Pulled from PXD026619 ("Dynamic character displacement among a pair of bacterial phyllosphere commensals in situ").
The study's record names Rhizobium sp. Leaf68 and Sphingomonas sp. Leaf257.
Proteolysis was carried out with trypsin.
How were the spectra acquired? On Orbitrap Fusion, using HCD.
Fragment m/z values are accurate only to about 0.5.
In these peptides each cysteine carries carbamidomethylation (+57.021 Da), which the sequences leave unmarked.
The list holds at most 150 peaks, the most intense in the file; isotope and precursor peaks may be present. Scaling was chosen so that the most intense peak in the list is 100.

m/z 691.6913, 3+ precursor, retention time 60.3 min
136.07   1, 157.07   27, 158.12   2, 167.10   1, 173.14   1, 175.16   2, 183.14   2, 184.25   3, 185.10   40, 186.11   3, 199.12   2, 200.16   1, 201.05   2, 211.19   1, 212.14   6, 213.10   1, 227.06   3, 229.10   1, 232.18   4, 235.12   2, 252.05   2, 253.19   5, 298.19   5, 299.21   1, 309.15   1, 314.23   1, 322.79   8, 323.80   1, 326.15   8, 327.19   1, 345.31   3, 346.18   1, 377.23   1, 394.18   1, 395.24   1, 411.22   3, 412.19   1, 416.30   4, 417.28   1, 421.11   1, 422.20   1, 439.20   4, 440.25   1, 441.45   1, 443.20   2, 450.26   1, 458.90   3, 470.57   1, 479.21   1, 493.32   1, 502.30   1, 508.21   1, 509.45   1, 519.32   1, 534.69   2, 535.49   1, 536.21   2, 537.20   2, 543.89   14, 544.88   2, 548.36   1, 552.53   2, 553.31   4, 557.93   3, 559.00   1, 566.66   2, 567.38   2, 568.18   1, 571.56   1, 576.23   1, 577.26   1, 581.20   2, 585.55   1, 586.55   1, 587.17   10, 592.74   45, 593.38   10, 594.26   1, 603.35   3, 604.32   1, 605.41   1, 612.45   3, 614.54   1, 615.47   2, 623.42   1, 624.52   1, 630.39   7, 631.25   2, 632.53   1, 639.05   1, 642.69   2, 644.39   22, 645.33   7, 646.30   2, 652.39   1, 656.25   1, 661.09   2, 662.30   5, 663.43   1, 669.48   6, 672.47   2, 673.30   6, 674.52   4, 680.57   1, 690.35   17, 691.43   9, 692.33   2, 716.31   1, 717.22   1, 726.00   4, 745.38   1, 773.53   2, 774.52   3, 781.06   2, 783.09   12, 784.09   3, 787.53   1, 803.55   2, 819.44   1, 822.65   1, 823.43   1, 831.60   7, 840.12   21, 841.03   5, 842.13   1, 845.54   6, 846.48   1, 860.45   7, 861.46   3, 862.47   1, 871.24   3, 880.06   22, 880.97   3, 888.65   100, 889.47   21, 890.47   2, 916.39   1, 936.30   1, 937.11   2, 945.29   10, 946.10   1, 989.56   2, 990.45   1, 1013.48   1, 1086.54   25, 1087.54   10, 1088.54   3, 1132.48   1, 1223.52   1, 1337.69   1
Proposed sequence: AIIPNNINHPESEPMAIGR (confidence 99%)
Monoisotopic mass: 2072.0473 Da
Intensity explained: 55%
Backbone bonds with an ion: 16 of 18
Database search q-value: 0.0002
Precursor neutral mass: 2072.052 Da
Marked peaks: a2 or y1-H2O = 157.07, y1 = 175.16, b2 = 185.10, y2 = 232.18, b3 = 298.19, y6²⁺ = 322.79, y3 = 345.31, y4 = 416.30, y4 13C = 417.28, y10²⁺ = 543.89, y16³⁺ = 592.74, y11²⁺ = 612.45, y6 = 644.39, y6 13C = 645.33, y12²⁺ = 669.48, y13²⁺ = 726.00, y7 = 773.53, y14²⁺ = 783.09, y15²⁺ = 840.12, y8 = 860.45, y8 13C = 861.46, y16²⁺ = 888.65, y17²⁺ = 945.29, y9 = 989.56, y9 13C = 990.45, y10 = 1086.54, y10 13C = 1087.54